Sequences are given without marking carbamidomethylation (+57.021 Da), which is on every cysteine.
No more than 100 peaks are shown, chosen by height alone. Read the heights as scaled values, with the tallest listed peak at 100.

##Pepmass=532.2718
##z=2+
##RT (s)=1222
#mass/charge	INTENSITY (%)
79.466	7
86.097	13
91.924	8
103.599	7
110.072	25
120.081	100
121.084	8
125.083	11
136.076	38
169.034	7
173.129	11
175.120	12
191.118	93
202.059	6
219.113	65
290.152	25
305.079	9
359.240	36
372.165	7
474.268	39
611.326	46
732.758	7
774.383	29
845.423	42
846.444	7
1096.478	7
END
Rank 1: AFAYHDALR
P(correct): 99%
Modifications: none | Molecular formula: C49H70N14O13 | Cleavages seen: 6 of 8 | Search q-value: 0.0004 | Residues the ladder does not order: A1-F2, A7-L8
Ion assignments:
86.097  imm L/I
110.072  imm H
120.081  imm F
121.084  imm F M+1
136.076  imm Y
175.120  y1
191.118  a2
219.113  b2
290.152  b3
359.240  y3
372.165  int(AYH)
474.268  y4
611.326  y5
774.383  y6
845.423  y7

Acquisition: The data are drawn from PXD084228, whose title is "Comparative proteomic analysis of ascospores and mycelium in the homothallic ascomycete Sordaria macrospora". Organism(s): Sordaria macrospora. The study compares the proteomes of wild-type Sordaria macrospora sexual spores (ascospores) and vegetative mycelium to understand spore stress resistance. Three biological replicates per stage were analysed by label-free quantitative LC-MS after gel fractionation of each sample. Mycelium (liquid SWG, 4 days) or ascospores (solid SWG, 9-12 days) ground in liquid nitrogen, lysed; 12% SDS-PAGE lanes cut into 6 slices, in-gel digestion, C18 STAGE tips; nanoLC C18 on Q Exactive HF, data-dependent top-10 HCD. The sample: genotype: wild type; medium: SWG medium. Protein cleavage by trypsin. Spectra were recorded on Q Exactive HF using HCD fragmentation.